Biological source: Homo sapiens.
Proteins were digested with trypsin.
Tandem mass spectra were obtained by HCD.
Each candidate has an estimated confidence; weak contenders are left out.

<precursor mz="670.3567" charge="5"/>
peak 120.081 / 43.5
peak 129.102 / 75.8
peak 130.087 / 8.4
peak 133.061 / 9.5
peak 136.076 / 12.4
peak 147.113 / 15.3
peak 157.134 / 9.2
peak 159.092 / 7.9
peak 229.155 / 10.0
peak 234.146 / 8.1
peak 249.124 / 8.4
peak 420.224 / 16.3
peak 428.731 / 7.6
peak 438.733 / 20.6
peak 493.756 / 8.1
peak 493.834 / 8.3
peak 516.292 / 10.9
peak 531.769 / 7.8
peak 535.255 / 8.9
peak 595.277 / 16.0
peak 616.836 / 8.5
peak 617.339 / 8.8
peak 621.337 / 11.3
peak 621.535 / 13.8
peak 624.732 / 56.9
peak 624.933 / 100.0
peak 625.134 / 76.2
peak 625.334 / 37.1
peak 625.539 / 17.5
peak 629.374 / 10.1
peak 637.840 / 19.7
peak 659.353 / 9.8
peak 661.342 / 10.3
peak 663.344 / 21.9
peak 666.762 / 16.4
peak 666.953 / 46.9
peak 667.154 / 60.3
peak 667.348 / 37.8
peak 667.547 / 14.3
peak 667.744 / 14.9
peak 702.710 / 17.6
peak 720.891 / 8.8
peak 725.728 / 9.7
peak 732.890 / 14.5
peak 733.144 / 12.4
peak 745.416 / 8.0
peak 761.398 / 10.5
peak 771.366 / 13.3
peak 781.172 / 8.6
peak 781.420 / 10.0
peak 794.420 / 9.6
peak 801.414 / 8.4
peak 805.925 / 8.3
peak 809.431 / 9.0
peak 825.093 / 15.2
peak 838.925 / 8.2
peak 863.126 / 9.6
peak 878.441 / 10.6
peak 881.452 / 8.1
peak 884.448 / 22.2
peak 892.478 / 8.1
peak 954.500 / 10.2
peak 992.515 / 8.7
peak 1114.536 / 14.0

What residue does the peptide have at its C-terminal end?
Residue: lysine (K).

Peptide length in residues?
Residues: 29.

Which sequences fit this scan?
{"LDEREAGITEKVVFEQTKVIADNVKDWSK": 0.99}

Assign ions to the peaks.
624.933: y27^5 iso1, 625.134: y27^5 iso2, 129.102: y1-H2O, 667.154: prec-NH3^5 iso1, 624.732: y27^5, 666.953: prec-NH3^5, 120.081: F immonium, 625.334: y27^5 iso3, 884.448: b8, 663.344: y5, 438.733: y7^2, 637.840: y11^2, 702.710: y18^3, 666.762: prec-H2O^5, 420.224: y3, 147.113: y1, 1114.536: b10, 771.366: b7, 954.500: y16^2, 794.420: b14^2, 535.255: y4, 720.891: b13^2, 130.087: y1-NH3, 249.124: b4-NH3^2, 234.146: y2, 745.416: y19^3, 159.092: W immonium, 531.769: y9^2